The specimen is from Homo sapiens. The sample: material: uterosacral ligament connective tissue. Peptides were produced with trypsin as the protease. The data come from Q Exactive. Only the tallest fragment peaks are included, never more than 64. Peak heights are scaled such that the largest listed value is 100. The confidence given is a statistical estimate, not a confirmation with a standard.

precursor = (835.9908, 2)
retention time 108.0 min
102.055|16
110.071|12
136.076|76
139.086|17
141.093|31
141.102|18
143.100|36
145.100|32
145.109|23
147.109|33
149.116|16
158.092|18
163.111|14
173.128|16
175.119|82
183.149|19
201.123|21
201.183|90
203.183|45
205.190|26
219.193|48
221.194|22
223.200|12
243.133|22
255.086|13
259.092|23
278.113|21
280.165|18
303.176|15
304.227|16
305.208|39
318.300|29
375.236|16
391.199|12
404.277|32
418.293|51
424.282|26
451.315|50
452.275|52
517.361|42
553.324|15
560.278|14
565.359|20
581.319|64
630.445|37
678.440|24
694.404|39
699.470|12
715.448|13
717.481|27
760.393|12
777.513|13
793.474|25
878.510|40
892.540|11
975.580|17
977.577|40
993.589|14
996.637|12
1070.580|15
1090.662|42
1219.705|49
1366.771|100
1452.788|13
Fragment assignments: y1 = 175.119, y3 = 375.236, y6 = 715.448, y7 = 878.510, y8 = 977.577, y9 = 1090.662, y10 = 1219.705, b1 = 452.275, b2 = 581.319, b3 = 694.404, b4 = 793.474, b6 = 1070.580, y1-NH3 = 158.092, a1 = 424.282, a2 = 553.324, YNL internal = 391.199, E immonium = 102.055, Y immonium = 136.076
What it could be:
1) [iTRAQ8plex]-FEIVYNLLSLR (confidence 0.99)
Formula: C72[13C]7H127N18[15N]O20
Calculated mass: 1669.9710 Da
Cleavages seen: 8 of 10
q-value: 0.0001
Source protein: NADH dehydrogenase [ubiquinone] iron-sulfur protein 3, mitochondrial (NDUFS3, O75489)
Protein positions: 126-136
Organism: Homo sapiens
Measured neutral mass: 1669.967 Da
Order not fixed by the main ion series: S9-L10